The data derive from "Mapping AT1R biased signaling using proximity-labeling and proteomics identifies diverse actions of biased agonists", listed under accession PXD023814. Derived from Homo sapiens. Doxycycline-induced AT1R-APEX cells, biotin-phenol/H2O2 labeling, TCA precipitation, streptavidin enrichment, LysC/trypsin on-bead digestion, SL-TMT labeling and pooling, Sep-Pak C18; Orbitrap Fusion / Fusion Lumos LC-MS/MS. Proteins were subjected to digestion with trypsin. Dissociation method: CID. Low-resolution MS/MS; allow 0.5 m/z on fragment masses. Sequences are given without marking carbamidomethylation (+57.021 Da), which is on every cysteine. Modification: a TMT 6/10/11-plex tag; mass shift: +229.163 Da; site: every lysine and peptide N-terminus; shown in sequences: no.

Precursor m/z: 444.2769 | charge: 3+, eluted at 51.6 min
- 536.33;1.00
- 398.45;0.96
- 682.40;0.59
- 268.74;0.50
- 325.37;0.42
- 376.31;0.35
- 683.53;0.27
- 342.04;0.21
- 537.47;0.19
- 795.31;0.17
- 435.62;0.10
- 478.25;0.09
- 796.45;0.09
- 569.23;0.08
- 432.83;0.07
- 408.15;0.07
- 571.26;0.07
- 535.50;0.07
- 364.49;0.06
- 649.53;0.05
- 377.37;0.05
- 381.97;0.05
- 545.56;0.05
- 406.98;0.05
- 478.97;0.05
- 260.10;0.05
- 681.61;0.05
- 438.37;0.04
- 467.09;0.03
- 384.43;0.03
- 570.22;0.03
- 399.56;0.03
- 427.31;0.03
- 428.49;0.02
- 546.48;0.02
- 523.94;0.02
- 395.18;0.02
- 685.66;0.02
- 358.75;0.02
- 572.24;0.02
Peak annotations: 268.74 -> y2++; 325.37 -> y3++; 342.04 -> b4++; 376.31 -> y1; 377.37 -> y1 isotope; 381.97 -> y4++; 398.45 -> b5++; 478.25 -> b6++; 536.33 -> y2; 537.47 -> y2 isotope; 569.23 -> b3; 570.22 -> b3 isotope; 649.53 -> y3; 682.40 -> b4; 683.53 -> b4 isotope; 795.31 -> b5; 796.45 -> b5 isotope
Suggested sequence: LPELLCK
Match probability: 0.95
Mods: only the fixed ones
Formula: C55[13C]8H109N11[15N]2O15S
Mass error: -0.5 ppm
Bond coverage: 4 of 6
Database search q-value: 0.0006
Protein's organism: Homo sapiens
Measured neutral mass: 1329.809 Da